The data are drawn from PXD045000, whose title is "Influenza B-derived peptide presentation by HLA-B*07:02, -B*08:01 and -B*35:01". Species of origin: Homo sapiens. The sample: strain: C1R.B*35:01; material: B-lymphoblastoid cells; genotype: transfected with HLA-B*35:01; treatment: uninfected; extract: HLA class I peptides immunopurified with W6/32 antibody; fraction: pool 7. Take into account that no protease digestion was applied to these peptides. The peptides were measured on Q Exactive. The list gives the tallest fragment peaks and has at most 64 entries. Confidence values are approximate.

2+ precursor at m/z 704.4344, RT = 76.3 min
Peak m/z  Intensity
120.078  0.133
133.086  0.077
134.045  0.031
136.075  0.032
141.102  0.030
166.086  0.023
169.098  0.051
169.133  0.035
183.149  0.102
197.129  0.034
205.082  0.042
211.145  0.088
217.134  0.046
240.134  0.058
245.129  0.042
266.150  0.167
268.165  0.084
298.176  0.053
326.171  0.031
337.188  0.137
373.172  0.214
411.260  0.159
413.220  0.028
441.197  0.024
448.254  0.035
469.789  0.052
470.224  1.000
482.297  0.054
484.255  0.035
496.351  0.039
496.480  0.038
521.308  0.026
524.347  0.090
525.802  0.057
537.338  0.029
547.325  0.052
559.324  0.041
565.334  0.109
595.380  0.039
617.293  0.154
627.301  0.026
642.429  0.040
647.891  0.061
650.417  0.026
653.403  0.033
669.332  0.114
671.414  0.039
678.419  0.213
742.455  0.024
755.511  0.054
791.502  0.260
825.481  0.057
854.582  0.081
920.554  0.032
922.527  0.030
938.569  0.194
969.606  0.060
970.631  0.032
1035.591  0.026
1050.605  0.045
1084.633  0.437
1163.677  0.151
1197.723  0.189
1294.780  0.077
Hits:
  LPIDDVLRIQLL, 0.98
PTMs: none; Calculated mass: 1406.8497 Da; Precursor mass error: +3.2 ppm; Explained intensity: 24%; Bond coverage: 9 of 11; Protein's organism: Homo sapiens; Order taken from the database: I9-Q10
Assignments:
a2	183.149
b2	211.145
int PID	326.171
int PIDD	441.197
y5	642.429
y11++	647.891
y6	755.511
y7	854.582
b8	922.527
y8	969.606
y9	1084.633
b10	1163.677
y10	1197.723
y11	1294.780